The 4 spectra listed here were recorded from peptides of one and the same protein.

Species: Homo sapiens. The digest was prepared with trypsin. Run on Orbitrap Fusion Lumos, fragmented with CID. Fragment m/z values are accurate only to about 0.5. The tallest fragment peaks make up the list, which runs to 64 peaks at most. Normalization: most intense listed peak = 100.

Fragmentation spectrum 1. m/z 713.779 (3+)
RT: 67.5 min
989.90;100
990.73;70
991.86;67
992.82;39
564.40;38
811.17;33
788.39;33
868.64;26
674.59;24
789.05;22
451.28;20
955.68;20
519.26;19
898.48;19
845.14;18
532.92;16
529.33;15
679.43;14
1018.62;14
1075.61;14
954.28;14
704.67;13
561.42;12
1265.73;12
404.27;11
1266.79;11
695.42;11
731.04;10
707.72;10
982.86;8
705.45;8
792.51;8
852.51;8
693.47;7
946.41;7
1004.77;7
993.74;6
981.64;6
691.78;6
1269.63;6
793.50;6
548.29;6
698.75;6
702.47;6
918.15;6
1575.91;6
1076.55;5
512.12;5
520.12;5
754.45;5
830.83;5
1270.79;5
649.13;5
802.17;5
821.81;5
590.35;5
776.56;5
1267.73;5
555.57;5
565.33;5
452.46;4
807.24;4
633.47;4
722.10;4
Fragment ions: 404.27 [b(1)] | 451.28 [y(1)] | 452.46 [y(1) M+1] | 519.26 [b(2)] | 520.12 [b(2) M+1] | 529.33 [y(7)-H2O++] | 532.92 [b(4)++] | 561.42 [b(5)++] | 564.40 [y(2)] | 565.33 [y(2) M+1] | 674.59 [b(7)++] | 679.43 [y(3)] | 707.72 [parent-H2O+++] | 722.10 [b(8)-H2O++] | 731.04 [b(8)++] | 754.45 [y(8)++] | 788.39 [b(9)++] | 792.51 [y(4)] | 802.17 [y(9)-H2O++] | 811.17 [y(9)++] | 845.14 [b(10)++] | 868.64 [y(10)++] | 1018.62 [y(6)] | 1075.61 [y(7)] | 1076.55 [y(7) M+1] | 1575.91 [b(9)]
Best match: [TMTpro]-VDLK[TMTpro]GPEIDIK[TMTpro] (confidence 0.99)

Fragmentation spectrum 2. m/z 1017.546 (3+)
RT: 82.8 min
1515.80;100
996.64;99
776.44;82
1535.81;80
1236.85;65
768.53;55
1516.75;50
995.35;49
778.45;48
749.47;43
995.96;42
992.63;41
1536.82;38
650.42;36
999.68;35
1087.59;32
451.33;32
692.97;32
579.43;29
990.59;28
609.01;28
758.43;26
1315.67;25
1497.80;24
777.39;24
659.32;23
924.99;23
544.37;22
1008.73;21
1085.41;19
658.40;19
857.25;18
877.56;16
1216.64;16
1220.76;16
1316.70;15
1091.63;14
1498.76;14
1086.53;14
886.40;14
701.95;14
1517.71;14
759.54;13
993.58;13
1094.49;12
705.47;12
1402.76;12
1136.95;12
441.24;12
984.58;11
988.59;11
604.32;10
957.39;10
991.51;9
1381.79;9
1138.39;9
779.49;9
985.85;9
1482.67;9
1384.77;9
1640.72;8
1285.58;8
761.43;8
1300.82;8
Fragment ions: 451.33 [y(1)] | 579.43 [y(2)] | 604.32 [b(3)] | 609.01 [b(9)++] | 650.42 [y(3)] | 658.40 [b(10)++] | 692.97 [b(11)-H2O++] | 701.95 [b(11)++] | 705.47 [b(4)] | 749.47 [b(12)-H2O++] | 758.43 [b(12)++ or b(5)-H2O] | 761.43 [y(4)-NH3] | 768.53 [y(11)++] | 776.44 [b(5)] | 777.39 [b(5) M+1] | 778.45 [y(4)] | 779.49 [y(4) M+1] | 877.56 [y(5)] | 988.59 [b(7)] | 992.63 [y(6)] | 993.58 [y(6) M+1] | 1087.59 [b(8) or b(18)++] | 1091.63 [y(7)] | 1136.95 [b(19)++] | 1138.39 [y(18)++] | 1216.64 [b(9)] | 1220.76 [y(8)] | 1236.85 [b(21)++] | 1300.82 [b(22)++] | 1315.67 [b(10)] | 1316.70 [b(10) M+1] | 1384.77 [b(11)-H2O] | 1402.76 [b(11)] | 1497.80 [b(12)-H2O] | 1498.76 [b(12)-H2O M+1] | 1515.80 [b(12)] | 1516.75 [b(12) M+1] | 1535.81 [y(11)] | 1536.82 [y(11) M+1]
Best match: [TMTpro]-AEVTAPDVEVSLPSMEVDVQAQK[TMTpro] (confidence 0.99)

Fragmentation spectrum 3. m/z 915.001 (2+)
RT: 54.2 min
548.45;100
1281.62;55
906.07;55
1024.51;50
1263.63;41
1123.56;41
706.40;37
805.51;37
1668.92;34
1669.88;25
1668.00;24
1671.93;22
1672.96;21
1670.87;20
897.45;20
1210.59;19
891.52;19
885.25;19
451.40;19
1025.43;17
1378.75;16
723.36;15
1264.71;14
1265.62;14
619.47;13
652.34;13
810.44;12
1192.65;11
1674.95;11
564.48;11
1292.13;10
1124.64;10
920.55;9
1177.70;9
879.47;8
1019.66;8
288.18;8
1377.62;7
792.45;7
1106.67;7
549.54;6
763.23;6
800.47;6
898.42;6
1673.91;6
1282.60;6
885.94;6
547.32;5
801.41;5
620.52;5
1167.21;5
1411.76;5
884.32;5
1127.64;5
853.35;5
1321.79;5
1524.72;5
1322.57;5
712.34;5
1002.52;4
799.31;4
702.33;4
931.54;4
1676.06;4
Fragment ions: 451.40 [y(1)] | 548.45 [y(2)] | 549.54 [y(2) M+1] | 619.47 [y(3)] | 620.52 [y(3) M+1] | 652.34 [b(3)] | 706.40 [y(4)] | 723.36 [b(4)] | 792.45 [b(5)-H2O] | 805.51 [y(5)] | 810.44 [b(5)] | 891.52 [b(6)-H2O] | 906.07 [parent-H2O++] | 920.55 [y(6)] | 1002.52 [y(7)-NH3] | 1019.66 [y(7)] | 1024.51 [b(7)] | 1025.43 [b(7) M+1] | 1106.67 [y(8)] | 1123.56 [b(8)] | 1124.64 [b(8) M+1] | 1177.70 [y(9)] | 1192.65 [b(9)-H2O] | 1210.59 [b(9)] | 1263.63 [b(10)-H2O] | 1264.71 [b(10)-H2O M+1] | 1281.62 [b(10)] | 1282.60 [b(10) M+1] | 1378.75 [b(11)]
Best match: [TMTpro]-SMEASVDVSAPK[TMTpro] (confidence 0.99)

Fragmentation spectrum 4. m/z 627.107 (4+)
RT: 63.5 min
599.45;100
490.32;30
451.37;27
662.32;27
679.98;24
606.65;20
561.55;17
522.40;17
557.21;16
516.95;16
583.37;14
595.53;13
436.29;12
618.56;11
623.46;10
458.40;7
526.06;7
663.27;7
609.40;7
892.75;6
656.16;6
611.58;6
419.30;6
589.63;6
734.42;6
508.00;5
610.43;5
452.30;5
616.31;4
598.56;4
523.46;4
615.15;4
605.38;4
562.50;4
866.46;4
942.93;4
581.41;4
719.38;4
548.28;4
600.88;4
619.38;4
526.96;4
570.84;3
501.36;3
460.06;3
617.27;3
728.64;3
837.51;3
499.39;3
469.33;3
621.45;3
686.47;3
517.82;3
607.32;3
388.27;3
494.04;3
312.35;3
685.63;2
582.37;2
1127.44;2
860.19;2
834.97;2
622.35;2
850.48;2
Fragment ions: 451.37 [y(1)] | 452.30 [y(1) M+1] | 516.95 [b(7)-H2O++] | 522.40 [y(2)] | 523.46 [y(2) M+1] | 561.55 [b(8)++] | 623.46 [y(3)] | 728.64 [y(8)++] | 834.97 [b(10)++] | 837.51 [y(5)] | 850.48 [b(5)]
Best match: [TMTpro]-LEGDMSLADK[TMTpro]DVTAK[TMTpro] (confidence 0.99)

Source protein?
Protein AHNAK2 (AHNAK2, Q8IVF2).